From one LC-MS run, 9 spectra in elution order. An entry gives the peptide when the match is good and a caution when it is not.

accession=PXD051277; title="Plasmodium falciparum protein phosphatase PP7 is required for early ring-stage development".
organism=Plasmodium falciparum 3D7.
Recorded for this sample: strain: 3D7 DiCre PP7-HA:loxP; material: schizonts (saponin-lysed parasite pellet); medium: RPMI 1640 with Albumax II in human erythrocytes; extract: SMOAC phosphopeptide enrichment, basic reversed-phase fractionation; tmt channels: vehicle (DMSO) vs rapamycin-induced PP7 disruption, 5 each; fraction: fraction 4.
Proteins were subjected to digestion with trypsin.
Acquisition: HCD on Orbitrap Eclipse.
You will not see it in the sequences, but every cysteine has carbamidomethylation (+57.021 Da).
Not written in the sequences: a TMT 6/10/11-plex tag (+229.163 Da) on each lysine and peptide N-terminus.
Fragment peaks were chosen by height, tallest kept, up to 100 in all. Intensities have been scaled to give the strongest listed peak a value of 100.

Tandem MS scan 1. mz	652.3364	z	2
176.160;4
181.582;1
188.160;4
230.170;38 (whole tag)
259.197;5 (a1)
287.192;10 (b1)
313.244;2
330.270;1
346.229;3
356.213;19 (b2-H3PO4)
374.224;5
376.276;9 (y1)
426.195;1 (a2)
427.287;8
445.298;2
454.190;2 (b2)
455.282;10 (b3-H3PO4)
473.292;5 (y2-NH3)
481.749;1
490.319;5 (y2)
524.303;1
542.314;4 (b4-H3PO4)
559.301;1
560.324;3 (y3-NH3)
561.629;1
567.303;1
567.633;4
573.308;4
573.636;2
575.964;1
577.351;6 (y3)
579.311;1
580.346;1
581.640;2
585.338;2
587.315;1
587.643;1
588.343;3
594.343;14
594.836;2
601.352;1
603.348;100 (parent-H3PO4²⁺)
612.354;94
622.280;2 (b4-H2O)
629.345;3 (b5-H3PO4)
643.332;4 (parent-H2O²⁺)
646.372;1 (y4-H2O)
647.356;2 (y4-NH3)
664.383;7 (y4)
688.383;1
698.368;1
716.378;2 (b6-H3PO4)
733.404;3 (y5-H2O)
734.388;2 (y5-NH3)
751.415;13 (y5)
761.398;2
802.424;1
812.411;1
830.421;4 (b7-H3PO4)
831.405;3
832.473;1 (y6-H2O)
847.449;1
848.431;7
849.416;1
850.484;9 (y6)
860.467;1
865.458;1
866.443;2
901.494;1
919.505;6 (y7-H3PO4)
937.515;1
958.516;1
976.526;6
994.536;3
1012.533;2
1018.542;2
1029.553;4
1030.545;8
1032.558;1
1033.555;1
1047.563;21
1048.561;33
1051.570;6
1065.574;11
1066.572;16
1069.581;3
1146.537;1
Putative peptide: GS[+79.9663]VSSSNK
Match probability: 0.99
Calculated monoisotopic mass: 1302.6586 Da
Matched intensity: 47%
Bonds covered: 7 of 7
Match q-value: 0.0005
Observed mass: 1302.658 Da

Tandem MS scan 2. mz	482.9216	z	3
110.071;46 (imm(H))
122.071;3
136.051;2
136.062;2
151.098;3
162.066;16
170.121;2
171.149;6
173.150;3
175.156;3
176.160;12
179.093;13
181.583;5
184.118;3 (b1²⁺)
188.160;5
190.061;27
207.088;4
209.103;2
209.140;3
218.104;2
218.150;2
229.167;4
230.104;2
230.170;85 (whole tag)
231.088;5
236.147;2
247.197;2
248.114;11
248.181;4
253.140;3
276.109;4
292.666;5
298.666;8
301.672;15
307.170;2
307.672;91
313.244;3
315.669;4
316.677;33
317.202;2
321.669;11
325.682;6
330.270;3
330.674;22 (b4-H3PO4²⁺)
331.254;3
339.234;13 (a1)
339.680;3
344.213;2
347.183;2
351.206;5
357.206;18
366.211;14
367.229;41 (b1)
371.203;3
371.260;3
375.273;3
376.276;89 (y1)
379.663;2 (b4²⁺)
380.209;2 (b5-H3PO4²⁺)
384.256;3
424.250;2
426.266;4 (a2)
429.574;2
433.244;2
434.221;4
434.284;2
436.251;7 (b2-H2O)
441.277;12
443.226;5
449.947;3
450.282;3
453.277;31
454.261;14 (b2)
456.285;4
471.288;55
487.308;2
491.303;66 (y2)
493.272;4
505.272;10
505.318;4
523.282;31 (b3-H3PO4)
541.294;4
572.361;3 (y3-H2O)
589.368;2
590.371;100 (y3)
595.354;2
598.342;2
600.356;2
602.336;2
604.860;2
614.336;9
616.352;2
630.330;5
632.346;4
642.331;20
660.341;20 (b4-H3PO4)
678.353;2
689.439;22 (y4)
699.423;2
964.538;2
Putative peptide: HSS[+79.9663]HVVDK
Match probability: 0.90
Other candidates: HS[+79.9663]SHVVDK (0.05)
Calculated monoisotopic mass: 1445.7434 Da
Matched intensity: 49%
Bonds covered: 6 of 7
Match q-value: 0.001
Observed mass: 1445.743 Da

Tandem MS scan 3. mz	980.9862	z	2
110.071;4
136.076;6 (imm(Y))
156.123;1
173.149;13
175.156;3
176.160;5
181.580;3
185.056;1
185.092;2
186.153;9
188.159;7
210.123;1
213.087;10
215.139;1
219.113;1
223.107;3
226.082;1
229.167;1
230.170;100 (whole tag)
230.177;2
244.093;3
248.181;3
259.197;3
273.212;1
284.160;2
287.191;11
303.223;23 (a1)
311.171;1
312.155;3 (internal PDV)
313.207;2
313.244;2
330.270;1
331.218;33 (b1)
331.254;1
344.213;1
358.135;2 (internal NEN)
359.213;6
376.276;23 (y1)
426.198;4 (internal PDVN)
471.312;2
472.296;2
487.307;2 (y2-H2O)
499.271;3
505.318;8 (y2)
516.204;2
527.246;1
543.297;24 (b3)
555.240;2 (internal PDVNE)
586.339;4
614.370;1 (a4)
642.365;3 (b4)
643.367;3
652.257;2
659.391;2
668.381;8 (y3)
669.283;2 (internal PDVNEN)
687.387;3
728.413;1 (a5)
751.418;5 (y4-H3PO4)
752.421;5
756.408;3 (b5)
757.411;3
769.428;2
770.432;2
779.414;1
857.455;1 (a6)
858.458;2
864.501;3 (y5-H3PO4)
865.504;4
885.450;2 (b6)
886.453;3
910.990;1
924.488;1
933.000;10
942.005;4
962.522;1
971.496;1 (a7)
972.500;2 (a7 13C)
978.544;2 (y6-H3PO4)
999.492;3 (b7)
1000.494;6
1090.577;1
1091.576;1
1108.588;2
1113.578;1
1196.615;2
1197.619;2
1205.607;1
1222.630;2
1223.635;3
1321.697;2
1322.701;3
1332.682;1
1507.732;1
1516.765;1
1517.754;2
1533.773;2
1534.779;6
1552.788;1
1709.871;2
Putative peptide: TPDVNENIT[+79.9663]YEK
Match probability: 0.99
Calculated monoisotopic mass: 1959.9596 Da
Matched intensity: 55%
Bonds covered: 9 of 11
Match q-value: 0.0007
Observed mass: 1959.958 Da

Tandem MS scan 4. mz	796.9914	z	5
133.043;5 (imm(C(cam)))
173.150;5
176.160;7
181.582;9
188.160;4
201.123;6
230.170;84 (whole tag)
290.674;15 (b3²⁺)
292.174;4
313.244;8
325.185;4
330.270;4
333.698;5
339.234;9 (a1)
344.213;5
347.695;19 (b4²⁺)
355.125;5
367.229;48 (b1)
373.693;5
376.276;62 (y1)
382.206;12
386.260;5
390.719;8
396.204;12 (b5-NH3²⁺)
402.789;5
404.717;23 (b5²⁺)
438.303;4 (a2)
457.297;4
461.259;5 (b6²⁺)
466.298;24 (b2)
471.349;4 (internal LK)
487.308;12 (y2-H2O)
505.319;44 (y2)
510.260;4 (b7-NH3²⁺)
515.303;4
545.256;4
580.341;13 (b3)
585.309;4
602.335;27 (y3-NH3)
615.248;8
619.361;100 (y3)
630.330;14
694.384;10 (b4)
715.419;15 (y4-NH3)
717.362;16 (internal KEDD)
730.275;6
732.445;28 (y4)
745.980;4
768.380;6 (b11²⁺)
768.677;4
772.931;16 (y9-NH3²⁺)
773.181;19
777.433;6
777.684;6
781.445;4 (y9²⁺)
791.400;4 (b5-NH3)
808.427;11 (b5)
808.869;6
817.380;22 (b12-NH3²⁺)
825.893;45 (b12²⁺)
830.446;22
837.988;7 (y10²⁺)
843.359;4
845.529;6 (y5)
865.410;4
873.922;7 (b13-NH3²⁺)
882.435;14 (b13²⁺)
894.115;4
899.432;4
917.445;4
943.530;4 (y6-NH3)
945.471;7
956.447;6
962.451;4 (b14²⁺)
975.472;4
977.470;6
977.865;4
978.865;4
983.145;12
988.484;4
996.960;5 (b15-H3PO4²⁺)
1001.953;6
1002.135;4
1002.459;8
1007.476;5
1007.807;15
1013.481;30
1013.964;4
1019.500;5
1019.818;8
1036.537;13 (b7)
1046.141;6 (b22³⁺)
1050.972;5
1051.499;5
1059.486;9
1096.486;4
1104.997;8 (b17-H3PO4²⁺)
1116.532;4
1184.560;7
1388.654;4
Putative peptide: HVNNNLDNNRDDICS[+79.9663]TDLKEDDILNEK
Match probability: 0.90
Other candidates: HVNNNLDNNRDDICST[+79.9663]DLKEDDILNEK (0.05)
Calculated monoisotopic mass: 3979.9191 Da
Matched intensity: 66%
Bonds covered: 18 of 26
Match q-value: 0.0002
Observed mass: 3979.921 Da

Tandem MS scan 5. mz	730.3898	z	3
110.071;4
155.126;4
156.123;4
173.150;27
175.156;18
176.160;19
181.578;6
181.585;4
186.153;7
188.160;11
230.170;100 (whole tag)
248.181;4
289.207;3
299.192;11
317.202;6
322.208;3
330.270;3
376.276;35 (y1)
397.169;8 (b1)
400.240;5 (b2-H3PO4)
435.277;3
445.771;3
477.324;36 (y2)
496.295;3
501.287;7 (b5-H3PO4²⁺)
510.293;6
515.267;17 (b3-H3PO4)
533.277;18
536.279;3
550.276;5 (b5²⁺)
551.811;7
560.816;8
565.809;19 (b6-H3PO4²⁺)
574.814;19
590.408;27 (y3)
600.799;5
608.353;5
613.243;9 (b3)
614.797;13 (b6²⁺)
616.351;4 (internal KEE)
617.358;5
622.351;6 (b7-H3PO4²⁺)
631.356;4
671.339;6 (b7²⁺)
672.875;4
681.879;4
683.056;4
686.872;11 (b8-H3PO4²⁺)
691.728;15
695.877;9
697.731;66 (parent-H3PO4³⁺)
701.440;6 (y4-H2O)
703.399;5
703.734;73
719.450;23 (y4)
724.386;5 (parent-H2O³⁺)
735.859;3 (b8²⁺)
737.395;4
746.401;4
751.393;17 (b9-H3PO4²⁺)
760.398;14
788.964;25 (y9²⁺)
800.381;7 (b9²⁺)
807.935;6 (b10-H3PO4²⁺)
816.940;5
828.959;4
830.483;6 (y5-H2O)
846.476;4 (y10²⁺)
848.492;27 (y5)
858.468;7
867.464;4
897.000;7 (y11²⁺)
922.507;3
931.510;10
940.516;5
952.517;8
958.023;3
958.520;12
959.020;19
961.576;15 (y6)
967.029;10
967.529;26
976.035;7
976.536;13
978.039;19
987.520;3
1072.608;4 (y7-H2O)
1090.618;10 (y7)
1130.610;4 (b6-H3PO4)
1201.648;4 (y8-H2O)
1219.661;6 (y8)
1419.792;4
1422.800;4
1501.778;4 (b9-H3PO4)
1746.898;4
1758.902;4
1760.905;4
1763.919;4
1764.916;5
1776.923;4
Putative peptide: S[+79.9663]TDKEEIEELTK
Match probability: 0.95
Other candidates: ST[+79.9663]DKEEIEELTK (0.05)
Calculated monoisotopic mass: 2188.1484 Da
Matched intensity: 50%
Bonds covered: 11 of 11
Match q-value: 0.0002
Observed mass: 2188.148 Da

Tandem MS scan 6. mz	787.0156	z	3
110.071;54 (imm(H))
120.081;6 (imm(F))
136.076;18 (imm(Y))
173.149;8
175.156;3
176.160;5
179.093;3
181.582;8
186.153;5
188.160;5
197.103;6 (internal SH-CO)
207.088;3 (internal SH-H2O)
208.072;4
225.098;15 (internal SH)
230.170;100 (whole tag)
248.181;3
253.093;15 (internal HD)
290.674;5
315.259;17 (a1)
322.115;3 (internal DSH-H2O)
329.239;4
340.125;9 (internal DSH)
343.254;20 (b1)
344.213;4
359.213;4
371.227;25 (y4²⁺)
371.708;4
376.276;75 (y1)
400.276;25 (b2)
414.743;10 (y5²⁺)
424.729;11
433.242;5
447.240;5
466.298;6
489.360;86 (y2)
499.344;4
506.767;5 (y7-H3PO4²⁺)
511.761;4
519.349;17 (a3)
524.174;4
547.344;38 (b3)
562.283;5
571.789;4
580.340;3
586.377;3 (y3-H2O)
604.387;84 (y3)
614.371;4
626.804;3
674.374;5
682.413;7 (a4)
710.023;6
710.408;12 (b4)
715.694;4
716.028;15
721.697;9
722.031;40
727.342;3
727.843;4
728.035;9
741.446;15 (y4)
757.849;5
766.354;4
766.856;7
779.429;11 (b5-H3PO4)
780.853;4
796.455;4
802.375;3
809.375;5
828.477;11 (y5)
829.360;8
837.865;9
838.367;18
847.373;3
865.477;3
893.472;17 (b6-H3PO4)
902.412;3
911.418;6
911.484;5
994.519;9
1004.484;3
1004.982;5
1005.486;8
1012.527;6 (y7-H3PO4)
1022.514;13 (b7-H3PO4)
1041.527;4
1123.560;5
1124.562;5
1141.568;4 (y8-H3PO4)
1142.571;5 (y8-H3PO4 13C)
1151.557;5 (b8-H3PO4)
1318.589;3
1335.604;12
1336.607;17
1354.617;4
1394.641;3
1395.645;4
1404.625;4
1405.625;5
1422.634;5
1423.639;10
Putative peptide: LGFYS[+79.9663]NEES[+79.9663]DSHDIK
Match probability: 0.99
Calculated monoisotopic mass: 2358.0224 Da
Matched intensity: 64%
Bonds covered: 9 of 14
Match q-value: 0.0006
Observed mass: 2358.025 Da

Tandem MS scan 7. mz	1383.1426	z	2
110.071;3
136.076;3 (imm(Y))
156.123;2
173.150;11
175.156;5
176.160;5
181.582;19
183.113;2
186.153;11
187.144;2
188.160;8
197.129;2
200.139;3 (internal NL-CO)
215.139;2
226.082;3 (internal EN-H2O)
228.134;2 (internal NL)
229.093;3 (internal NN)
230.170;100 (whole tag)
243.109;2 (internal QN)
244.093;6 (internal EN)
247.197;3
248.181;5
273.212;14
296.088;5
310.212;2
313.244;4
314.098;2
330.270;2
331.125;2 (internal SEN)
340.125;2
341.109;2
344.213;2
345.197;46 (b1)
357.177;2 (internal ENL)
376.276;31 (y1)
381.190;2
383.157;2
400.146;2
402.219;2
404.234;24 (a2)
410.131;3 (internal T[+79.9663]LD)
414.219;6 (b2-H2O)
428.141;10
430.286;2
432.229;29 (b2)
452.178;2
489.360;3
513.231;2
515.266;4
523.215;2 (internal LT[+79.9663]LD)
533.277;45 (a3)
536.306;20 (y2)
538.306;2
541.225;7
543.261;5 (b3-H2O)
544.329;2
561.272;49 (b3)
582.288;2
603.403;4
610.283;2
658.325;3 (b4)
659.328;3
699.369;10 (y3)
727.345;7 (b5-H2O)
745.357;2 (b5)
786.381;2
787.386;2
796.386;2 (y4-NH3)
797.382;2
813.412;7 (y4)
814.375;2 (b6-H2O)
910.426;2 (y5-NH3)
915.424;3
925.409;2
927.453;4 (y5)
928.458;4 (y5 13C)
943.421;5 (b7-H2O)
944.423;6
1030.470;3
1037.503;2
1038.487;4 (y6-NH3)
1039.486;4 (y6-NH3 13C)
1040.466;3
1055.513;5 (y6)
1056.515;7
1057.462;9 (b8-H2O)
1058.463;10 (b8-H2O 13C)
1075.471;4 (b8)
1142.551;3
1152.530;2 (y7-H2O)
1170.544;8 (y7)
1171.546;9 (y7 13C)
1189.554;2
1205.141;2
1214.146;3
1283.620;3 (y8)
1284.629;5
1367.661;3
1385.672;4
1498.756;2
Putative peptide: DSEPSSENLLT[+79.9663]LDQNNYCK
Match probability: 0.45
Other candidates: DSEPSS[+79.9663]ENLLTLDQNNYCK (0.45)
Observed mass: 2764.271 Da

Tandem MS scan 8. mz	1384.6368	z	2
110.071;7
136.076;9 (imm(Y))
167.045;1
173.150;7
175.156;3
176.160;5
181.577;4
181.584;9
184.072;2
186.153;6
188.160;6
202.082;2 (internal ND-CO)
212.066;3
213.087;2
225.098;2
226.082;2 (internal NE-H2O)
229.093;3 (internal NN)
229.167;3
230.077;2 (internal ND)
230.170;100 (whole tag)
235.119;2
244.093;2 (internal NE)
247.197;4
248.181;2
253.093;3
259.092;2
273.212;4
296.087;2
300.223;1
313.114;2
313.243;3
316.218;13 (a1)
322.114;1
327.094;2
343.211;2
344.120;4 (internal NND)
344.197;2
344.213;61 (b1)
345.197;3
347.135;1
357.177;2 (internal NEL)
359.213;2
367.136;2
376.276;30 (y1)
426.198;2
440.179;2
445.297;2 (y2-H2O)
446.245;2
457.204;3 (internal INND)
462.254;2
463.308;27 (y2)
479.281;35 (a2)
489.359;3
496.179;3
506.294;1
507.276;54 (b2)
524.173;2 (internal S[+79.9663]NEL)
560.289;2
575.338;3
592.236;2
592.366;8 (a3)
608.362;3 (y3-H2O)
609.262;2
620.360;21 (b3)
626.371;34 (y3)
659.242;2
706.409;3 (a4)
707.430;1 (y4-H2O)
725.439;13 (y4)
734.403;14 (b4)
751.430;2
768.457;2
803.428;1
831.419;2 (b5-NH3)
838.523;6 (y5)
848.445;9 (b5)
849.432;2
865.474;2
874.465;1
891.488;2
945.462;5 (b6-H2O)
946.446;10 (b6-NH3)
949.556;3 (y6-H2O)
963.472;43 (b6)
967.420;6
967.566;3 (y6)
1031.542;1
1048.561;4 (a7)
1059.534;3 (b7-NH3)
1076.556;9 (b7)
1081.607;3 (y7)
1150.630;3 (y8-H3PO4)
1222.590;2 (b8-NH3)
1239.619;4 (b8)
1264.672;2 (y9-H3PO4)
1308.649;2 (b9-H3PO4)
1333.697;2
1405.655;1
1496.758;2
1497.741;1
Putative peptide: NYINNDLYS[+79.9663]NS[+79.9663]NELVYSK
Match probability: 0.99
Calculated monoisotopic mass: 2767.2549 Da
Matched intensity: 79%
Bonds covered: 15 of 17
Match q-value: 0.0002
Observed mass: 2767.259 Da

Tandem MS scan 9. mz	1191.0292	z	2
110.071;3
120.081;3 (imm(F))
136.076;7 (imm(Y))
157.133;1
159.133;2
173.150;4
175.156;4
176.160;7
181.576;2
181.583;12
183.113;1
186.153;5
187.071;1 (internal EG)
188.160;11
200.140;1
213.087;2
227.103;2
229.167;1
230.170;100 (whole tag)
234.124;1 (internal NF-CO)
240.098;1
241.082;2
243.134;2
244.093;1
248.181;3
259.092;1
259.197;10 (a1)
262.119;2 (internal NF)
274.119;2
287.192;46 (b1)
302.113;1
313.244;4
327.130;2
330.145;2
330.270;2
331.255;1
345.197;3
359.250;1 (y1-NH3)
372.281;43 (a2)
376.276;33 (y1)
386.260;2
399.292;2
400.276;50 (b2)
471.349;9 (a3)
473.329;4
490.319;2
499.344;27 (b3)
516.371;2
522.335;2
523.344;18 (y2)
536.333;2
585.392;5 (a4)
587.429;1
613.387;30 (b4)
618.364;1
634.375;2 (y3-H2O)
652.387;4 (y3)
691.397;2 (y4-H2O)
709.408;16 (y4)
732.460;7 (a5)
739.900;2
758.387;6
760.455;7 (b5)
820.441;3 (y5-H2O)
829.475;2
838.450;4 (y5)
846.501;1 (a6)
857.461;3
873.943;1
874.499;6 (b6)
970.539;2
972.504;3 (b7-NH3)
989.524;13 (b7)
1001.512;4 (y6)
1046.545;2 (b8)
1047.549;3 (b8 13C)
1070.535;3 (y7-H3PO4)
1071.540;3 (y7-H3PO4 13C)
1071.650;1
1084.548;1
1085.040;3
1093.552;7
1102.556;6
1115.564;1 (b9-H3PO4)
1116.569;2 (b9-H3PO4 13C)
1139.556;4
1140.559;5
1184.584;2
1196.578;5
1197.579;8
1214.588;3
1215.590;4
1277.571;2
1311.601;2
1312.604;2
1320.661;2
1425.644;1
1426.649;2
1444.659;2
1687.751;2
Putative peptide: GIVNFNDGS[+79.9663]S[+79.9663]YEGEFK
Match probability: 0.99
Calculated monoisotopic mass: 2380.0431 Da
Matched intensity: 72%
Bonds covered: 14 of 15
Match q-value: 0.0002
Observed mass: 2380.044 Da